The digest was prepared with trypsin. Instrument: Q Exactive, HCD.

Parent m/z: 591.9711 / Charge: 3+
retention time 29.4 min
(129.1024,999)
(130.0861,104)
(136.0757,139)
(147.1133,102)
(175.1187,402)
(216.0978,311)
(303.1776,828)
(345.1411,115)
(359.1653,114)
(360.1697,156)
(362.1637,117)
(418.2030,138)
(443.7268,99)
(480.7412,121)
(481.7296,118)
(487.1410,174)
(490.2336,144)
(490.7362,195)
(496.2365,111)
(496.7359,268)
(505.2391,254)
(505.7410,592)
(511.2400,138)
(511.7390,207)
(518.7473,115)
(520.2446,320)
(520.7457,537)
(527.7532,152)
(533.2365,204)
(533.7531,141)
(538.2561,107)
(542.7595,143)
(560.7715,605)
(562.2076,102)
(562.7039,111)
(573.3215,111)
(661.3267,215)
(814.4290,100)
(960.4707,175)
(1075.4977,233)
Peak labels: y1 +R = 175.12; y2 +Q = 303.18; y3 +D = 418.20; y4 +D = 533.24; y5 +K = 661.33; y8 +GEL = 960.47; y8^2+ = 480.74; y9 +N[Deamidated] = 1075.50; y9^2+ = 538.26; b7 = 814.43; internal SQE = 345.14
Potential peptides:
1. KLSQELN[Deamidated]GELKDDQR - 99%
Precursor error: +0.6 ppm
Share of listed intensity explained: 28%
Bond coverage: 7 of 14
Residues whose order the peaks leave open: K1-L6, G8-L10